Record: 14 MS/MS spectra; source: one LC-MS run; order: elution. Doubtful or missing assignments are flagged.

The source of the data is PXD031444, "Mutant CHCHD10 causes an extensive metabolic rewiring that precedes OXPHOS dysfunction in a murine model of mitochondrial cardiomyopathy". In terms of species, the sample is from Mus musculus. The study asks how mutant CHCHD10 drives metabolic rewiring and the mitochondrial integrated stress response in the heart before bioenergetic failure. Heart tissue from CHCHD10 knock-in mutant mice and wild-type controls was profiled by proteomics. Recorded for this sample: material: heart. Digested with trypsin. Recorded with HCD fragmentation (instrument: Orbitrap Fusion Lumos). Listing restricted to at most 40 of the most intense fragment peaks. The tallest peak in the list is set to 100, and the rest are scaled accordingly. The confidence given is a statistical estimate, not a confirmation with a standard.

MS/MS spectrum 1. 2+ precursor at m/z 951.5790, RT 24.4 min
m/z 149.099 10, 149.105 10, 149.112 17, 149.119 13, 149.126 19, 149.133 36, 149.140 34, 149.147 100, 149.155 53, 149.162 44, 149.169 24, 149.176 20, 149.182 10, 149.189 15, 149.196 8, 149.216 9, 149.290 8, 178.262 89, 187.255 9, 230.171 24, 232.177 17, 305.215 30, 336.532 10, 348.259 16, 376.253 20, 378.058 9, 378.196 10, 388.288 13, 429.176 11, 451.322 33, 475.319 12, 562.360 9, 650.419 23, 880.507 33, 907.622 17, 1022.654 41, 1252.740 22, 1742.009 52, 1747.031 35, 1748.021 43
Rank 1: [TMTpro]-AVK[TMTpro]DTEAQK[TMTpro]
Reliability: 99%
Also possible: none
Formula: C65[13C]21H147N15[15N]6O25; Explained intensity: 25%; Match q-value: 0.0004; Organism: Mus musculus
Fragment annotation: 1022.654 b4, 880.507 y5, 451.322 y1, 305.215 whole tag, 650.419 y3, 1252.740 b6, 376.253 b1, 907.622 b3, 348.259 a1, 475.319 b2, 562.360 b5(2+)

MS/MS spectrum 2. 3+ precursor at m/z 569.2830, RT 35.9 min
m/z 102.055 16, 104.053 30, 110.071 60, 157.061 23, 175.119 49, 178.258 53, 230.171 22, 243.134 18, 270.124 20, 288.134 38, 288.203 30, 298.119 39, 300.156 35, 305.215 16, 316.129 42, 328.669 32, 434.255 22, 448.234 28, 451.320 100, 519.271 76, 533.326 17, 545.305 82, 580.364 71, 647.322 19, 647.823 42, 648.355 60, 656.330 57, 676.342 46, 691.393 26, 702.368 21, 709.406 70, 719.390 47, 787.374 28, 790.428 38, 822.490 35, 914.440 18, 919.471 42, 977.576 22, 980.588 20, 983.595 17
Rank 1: [TMTpro]-EVDAAEMHAIC[Carbamidomethyl]R
Reliability: 99%
Also possible: none
Formula: C64[13C]7H117N19[15N]2O23S2; Explained intensity: 42%; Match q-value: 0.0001; Organism: Mus musculus
Fragment annotation: 519.271 y4, 110.071 Imm-H, 648.355 b3, 656.330 y5, 175.119 y1, 719.390 b4, 919.471 b6, 790.428 b5, 328.669 y5(2+), 104.053 Imm-M, 448.234 y3, 787.374 y6, 691.393 a4, 434.255 b1, 533.326 b2, 305.215 whole tag, 102.055 Imm-E

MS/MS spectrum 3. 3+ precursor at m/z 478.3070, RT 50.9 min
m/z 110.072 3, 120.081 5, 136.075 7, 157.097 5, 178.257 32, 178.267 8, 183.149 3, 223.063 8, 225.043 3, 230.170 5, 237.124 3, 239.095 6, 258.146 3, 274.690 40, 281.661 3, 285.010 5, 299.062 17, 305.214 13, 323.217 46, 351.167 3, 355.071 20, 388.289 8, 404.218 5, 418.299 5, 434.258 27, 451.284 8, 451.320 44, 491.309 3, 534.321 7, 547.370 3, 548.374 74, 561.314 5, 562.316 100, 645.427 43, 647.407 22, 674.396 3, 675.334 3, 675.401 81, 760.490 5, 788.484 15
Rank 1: [TMTpro]-EQLLPPK[TMTpro]
Reliability: 99%
Also possible: none
Formula: C54[13C]14H115N11[15N]4O17; Explained intensity: 74%; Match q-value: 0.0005; Organism: Mus musculus
Fragment annotation: 562.316 b2, 675.401 b3, 548.374 y2, 323.217 y3(2+), 451.320 y1, 645.427 y3, 274.690 y2(2+), 434.258 b1, 647.407 a3, 788.484 b4, 305.214 whole tag, 534.321 a2, 760.490 a4

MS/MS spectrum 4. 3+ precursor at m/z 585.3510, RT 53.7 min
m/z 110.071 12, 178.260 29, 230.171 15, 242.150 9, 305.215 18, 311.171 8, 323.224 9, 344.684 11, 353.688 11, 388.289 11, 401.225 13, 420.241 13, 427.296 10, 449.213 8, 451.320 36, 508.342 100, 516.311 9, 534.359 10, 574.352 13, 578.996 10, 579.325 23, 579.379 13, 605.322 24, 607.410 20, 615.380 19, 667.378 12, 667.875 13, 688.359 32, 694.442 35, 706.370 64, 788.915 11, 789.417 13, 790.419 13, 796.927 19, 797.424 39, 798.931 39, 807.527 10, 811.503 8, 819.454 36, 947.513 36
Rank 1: [TMTpro]-NGETLQISVGK[TMTpro]
Reliability: 99%
Also possible: none
Formula: C64[13C]14H134N16[15N]4O24; Explained intensity: 51%; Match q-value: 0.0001; Organism: Mus musculus
Fragment annotation: 508.342 y2, 706.370 b4, 819.454 b5, 451.320 y1, 947.513 b6, 694.442 y4, 688.359 b4-H2O, 605.322 b3, 607.410 y3, 305.215 whole tag, 807.527 y5, 242.150 int(LQ)

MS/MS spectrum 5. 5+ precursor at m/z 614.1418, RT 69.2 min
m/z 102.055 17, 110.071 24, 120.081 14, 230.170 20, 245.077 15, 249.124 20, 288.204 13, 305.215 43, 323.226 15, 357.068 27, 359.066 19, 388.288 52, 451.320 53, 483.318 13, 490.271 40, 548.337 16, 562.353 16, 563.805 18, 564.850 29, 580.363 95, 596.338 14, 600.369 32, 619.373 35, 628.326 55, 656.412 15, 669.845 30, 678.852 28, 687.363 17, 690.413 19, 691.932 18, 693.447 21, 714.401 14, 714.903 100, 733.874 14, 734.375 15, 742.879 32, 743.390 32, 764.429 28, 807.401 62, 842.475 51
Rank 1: [TMTpro]-GYAFVHFETQEAADK[TMTpro]AIEK[TMTpro]
Reliability: 99%
Also possible: none
Formula: C122[13C]21H219N27[15N]6O40; Explained intensity: 63%; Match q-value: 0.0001; Organism: Mus musculus
Fragment annotation: 580.363 y2, 807.401 b11(2+), 628.326 b8(2+), 451.320 y1, 842.475 b5, 305.215 whole tag, 490.271 b6(2+), 619.373 int(ADK[TMTpro]), 742.879 b10(2+), 669.845 b9-H2O(2+), 678.852 b9(2+), 110.071 Imm-H, 693.447 y3, 690.413 int(AADK[TMTpro]), 563.805 b7(2+), 691.932 y7(2+), 102.055 Imm-E, 548.337 int(DK[TMTpro]), 562.353 y2-H2O, 656.412 y6(2+), 734.375 b10-H2O(2+) M+1, 733.874 b10-H2O(2+), 596.338 b3, 120.081 Imm-F

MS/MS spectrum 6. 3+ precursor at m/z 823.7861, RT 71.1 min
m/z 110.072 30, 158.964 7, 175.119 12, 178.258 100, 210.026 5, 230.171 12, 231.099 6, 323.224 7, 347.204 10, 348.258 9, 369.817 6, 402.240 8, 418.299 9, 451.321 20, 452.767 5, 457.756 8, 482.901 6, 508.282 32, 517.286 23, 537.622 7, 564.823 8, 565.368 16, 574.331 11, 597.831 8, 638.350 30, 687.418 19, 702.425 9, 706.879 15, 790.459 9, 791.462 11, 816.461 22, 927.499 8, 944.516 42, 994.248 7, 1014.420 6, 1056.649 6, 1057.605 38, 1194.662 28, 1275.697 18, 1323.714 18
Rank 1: [TMTpro]-LFHTETLEHLQEINIATR
Reliability: 99%
Also possible: none
Formula: C104[13C]7H178N28[15N]2O33; Explained intensity: 66%; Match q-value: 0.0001; Organism: Mus musculus
Fragment annotation: 944.516 y8, 1057.605 y9, 508.282 b6-H2O(2+), 638.350 b8(2+), 110.072 Imm-H, 1194.662 y10, 517.286 b6(2+), 816.461 y7, 687.418 y6, 1275.697 b8, 1323.714 y11, 565.368 b2, 706.879 b9(2+), 175.119 y1, 574.331 y5, 347.204 y3, 418.299 b1, 702.425 b3, 927.499 y8-NH3, 457.756 b5-H2O(2+), 402.240 b4(2+), 564.823 b7-H2O(2+), 597.831 y10(2+), 231.099 int(TE)

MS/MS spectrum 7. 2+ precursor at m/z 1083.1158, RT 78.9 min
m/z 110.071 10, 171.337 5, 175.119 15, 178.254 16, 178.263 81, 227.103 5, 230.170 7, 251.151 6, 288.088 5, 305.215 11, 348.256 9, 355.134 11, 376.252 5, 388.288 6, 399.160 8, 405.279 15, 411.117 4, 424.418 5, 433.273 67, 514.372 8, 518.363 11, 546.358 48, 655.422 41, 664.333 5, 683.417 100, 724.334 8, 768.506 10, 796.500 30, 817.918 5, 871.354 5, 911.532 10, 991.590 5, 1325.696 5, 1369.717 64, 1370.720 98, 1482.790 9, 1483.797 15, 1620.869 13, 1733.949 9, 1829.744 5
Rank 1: [TMTpro]-QLHIPTMENGPELILR
Reliability: 90%
Also possible: none
Formula: C90[13C]7H162N24[15N]2O27S; Explained intensity: 73%; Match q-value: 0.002; Organism: Mus musculus
Fragment annotation: 683.417 b3, 1370.720 y12 M+1, 433.273 b1, 1369.717 y12, 546.358 b2, 655.422 a3, 796.500 b4, 175.119 y1, 1483.797 y13 M+1, 405.279 a1, 305.215 whole tag, 518.363 a2, 768.506 a4, 110.071 Imm-H, 911.532 y8, 1482.790 y13, 514.372 y4, 251.151 int(LH), 817.918 b12-NH3(2+), 227.103 int(PE)

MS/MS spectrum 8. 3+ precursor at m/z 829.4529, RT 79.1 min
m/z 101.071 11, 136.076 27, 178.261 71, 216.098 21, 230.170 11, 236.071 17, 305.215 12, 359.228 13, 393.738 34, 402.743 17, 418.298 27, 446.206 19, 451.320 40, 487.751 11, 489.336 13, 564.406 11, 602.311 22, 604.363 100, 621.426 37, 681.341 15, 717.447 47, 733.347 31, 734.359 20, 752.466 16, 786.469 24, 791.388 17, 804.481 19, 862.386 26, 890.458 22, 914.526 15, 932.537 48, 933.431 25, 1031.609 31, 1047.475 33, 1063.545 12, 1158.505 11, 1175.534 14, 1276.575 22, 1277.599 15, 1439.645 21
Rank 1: [TMTpro]-EGGADGVTATNTVSGLMGLK[TMTpro]
Reliability: 90%
Also possible: none
Formula: C93[13C]14H182N24[15N]4O36S; Explained intensity: 18%; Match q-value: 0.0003; Organism: Mus musculus
Fragment annotation: 451.320 y1, 621.426 y3, 890.458 b7, 734.359 b5, 791.388 b6, 752.466 y4, 305.215 whole tag, 564.406 y2

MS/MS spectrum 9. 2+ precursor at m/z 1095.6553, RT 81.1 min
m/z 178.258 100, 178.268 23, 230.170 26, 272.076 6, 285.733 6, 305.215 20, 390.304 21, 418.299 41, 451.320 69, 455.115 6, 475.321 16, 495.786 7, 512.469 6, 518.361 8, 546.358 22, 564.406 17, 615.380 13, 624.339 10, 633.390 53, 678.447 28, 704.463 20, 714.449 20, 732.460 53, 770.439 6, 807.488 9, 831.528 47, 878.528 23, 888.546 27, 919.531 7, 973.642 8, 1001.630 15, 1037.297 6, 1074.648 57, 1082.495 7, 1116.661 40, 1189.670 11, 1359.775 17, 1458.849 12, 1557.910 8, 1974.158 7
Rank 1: [TMTpro]-LGASVVGIDPVAENIK[TMTpro]
Reliability: 99%
Also possible: none
Formula: C86[13C]14H170N20[15N]4O29; Explained intensity: 76%; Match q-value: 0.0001; Organism: Mus musculus
Fragment annotation: 451.320 y1, 1074.648 y7, 633.390 b4, 732.460 b5, 831.528 b6, 418.299 b1, 1116.661 b9, 678.447 y3, 888.546 b7, 878.528 y5, 546.358 b3, 390.304 a1, 714.449 b5-H2O, 305.215 whole tag, 704.463 a5, 1359.775 y10, 564.406 y2, 475.321 b2, 1001.630 b8, 615.380 b4-H2O, 1458.849 y11, 1189.670 y8, 624.339 int(PVAENI), 807.488 y4, 518.361 a3, 973.642 a8, 1557.910 y12

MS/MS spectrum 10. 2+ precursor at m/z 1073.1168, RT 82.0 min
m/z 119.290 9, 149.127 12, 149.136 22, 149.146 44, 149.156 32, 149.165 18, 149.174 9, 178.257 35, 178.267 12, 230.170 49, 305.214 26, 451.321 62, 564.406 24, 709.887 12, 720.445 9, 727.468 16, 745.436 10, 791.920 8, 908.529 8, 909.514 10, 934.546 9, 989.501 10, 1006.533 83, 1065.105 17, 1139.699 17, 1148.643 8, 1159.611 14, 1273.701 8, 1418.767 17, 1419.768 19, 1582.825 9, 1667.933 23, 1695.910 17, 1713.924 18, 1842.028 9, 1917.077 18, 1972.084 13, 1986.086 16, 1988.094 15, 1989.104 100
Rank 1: [TMTpro]-GMLREDAVLEYLK[TMTpro]
Reliability: 90%
Also possible: none
Formula: C84[13C]14H163N19[15N]4O27S; Explained intensity: 36%; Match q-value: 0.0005; Organism: Mus musculus
Fragment annotation: 1006.533 b6, 451.321 y1, 305.214 whole tag, 564.406 y2, 1419.768 b10 M+1, 1418.767 b10, 1139.699 y7, 727.468 y3, 1159.611 b8-NH3, 709.887 b10(2+), 989.501 b6-NH3, 745.436 b4-NH3

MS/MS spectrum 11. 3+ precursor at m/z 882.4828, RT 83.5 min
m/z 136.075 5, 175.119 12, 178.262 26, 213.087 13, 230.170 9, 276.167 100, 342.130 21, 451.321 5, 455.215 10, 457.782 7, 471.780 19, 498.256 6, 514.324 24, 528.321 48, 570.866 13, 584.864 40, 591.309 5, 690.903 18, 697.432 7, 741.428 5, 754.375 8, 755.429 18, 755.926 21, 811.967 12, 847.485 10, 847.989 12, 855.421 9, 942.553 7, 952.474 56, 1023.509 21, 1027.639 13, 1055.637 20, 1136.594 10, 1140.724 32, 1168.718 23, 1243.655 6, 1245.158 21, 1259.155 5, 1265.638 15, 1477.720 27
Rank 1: [TMTpro]-GRPVPMLIPDELAPTYSLDTR
Reliability: 99%
Also possible: none
Formula: C112[13C]7H194N28[15N]2O35S; Explained intensity: 83%; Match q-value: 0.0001; Organism: Mus musculus
Fragment annotation: 276.167 y2, 952.474 y8, 528.321 b7(2+), 584.864 b8(2+), 1140.724 a8, 1477.720 y13, 1168.718 b8, 1023.509 y9, 755.926 b11(2+) M+1, 342.130 int(PDE), 1055.637 b7, 471.780 b6(2+), 690.903 b10(2+), 755.429 b11(2+), 1265.638 y11, 1027.639 a7, 213.087 int(PD), 811.967 b12(2+), 847.989 b13(2+) M+1, 175.119 y1, 847.485 b13(2+), 455.215 int(IPDE), 1136.594 y10, 855.421 y7, 754.375 y6, 942.553 b6, 697.432 b4-NH3, 136.075 Imm-Y, 591.309 y5

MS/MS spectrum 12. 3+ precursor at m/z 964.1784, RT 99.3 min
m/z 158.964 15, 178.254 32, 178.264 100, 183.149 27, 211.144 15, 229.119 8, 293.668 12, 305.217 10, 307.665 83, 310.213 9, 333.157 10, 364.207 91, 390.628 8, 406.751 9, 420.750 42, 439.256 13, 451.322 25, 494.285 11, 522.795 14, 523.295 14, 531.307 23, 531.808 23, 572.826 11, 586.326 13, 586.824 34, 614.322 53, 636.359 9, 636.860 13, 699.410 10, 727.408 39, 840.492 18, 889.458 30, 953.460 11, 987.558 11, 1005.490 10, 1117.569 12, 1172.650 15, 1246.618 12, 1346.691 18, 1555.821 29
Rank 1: [TMTpro]-DGHLLFGQVPLVEIDGM[Oxidation]MLTQTR
Reliability: 50%
Also possible: [TMTpro]-DGHLLFGQVPLVEIDGMM[Oxidation]LTQTR, probability 40%
Too few site-determining ions to place the modification firmly.
Organism: Mus musculus
Fragment annotation, taking the likeliest candidate: 364.207 b4(2+), 307.665 b3(2+), 614.322 b3, 420.750 b5(2+), 727.408 b4, 586.824 b8(2+), 889.458 y8-CH4SO, 1555.821 y14-CH4SO, 183.149 int(PL-CO), 840.492 b5, 1172.650 b8, 211.144 int(PL), 523.295 b7(2+) M+1, 522.795 b7(2+), 636.860 b9(2+) M+1, 439.256 int(PLVE), 586.326 a3, 1117.569 y10-CH4SO, 1246.618 y11-CH4SO, 953.460 y8, 494.285 b6(2+), 987.558 b6, 699.410 a4, 333.157 int(FGQ), 305.217 whole tag, 636.359 b9(2+), 310.213 int(VPL), 229.119 int(VE)

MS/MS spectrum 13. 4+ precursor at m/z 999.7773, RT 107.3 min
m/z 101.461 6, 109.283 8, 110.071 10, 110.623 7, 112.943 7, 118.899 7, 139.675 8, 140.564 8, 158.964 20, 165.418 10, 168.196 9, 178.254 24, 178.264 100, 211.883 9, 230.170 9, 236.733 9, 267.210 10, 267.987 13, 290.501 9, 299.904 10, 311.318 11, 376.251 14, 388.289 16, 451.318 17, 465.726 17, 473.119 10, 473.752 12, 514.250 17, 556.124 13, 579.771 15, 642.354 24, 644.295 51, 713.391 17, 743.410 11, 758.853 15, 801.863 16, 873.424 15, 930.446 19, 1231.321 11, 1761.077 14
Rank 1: [TMTpro]-AHEAC[Carbamidomethyl]GPMEIDSALNTVQTLK[TMTpro]NELQDAK[TMTpro]
Reliability: 90%
Also possible: none
Formula: C152[13C]21H286N40[15N]6O56S2; Explained intensity: 37%; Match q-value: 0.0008; Organism: Mus musculus
Fragment annotation: 644.295 b9(2+), 642.354 b3, 930.446 b6, 465.726 b6(2+), 514.250 b7(2+), 451.318 y1, 713.391 b4, 801.863 b12(2+), 579.771 b8(2+), 873.424 b5, 376.251 b1, 110.071 Imm-H

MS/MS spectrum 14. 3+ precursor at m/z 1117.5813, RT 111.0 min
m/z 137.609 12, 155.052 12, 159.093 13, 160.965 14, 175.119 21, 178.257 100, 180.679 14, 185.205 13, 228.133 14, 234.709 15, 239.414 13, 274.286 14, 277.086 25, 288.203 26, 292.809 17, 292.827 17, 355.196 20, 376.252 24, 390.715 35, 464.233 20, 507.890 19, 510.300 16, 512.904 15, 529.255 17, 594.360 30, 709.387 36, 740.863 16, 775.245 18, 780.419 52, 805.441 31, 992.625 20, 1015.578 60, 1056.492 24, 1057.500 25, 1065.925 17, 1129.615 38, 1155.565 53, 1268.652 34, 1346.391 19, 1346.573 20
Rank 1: [TMTpro]-AFADAM[Oxidation]EVIPSTLAENAGLNPISTVTELR
Reliability: 90%
Also possible: none
Formula: C140[13C]7H241N35[15N]2O49S; Explained intensity: 49%; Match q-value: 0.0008; Organism: Mus musculus
Fragment annotation: 1015.578 y9, 1155.565 b8, 780.419 b5, 1129.615 y10, 709.387 b4, 1268.652 b9, 805.441 y7, 594.360 b3, 288.203 y2, 277.086 int(M[Oxidation]E), 1057.500 b7 M+1, 376.252 b1, 1056.492 b7, 175.119 y1, 228.133 int(LN)